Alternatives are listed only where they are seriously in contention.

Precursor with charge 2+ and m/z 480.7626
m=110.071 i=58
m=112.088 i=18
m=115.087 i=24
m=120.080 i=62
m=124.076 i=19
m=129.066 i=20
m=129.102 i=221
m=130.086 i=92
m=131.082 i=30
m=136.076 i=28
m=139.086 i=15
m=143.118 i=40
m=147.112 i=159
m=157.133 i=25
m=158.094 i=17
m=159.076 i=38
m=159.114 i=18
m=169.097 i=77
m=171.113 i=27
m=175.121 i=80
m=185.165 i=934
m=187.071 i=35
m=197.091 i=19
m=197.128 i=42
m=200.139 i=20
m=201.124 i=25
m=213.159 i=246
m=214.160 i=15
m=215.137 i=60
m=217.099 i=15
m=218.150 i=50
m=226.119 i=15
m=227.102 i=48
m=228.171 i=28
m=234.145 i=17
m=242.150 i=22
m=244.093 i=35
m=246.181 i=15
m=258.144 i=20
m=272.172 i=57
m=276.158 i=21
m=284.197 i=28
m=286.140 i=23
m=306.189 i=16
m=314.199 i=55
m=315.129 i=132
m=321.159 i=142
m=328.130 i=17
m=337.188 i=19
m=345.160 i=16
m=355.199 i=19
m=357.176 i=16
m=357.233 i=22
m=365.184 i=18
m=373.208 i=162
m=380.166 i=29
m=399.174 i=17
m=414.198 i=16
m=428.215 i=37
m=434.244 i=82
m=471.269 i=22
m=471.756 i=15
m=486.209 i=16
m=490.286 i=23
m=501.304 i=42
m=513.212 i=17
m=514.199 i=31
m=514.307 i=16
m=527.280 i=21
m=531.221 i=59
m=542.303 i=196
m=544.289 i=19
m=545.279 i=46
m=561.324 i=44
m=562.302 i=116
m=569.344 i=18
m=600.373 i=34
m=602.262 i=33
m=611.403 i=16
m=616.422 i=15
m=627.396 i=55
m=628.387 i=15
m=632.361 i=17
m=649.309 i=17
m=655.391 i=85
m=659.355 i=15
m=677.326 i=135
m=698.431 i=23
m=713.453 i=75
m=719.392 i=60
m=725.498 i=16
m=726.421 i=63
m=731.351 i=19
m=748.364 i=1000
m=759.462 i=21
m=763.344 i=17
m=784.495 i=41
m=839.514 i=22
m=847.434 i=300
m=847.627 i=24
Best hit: IVADQLCAK - 0.99
Mods: none
Chemical formula: C41H73N11O13S
Calculated mass: 959.5110 Da
Precursor mass error: -0.4 ppm
Explained intensity: 63%
Backbone bonds with an ion: 8 of 8
Neutral mass: 959.511 Da
Order taken from the database: none
Labelled peaks: 147.11 -> y1+; 218.15 -> y2+; 321.16 -> y3+; 434.24 -> y4+; 562.30 -> y5+; 677.33 -> y6+; 748.36 -> y7+; 847.43 -> y8+; 213.16 -> b2+; 284.20 -> b3+; 527.28 -> b5+; 129.10 -> y1-H2O+; 130.09 -> y1-NH3+; 200.14 -> y2-H2O+; 201.12 -> y2-NH3+; 545.28 -> y5-NH3+; 185.17 -> a2+; 471.76 -> prec-H2O++; 143.12 -> int(VA-CO); 159.08 -> int(AD-CO); 171.11 -> int(VA); 187.07 -> int(AD); 217.10 -> int(LC); 242.15 -> int(QL); 244.09 -> int(DQ); 286.14 -> int(VAD); 315.13 -> int(ADQ); 345.16 -> int(QLC); 357.18 -> int(DQL); 414.20 -> int(VADQ); 428.22 -> int(ADQL)

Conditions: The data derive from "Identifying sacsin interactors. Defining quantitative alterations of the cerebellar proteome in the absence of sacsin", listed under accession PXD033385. Organisms in this study: Homo sapiens and Mus musculus. Conditions of this sample: strain: C57BL/6; material: cerebellum; genotype: wild type; extract: whole tissue lysate (8 M urea); method: Orbitrap Exploris 480. Proteolysis was carried out with trypsin. The peptide ions were fragmented by HCD.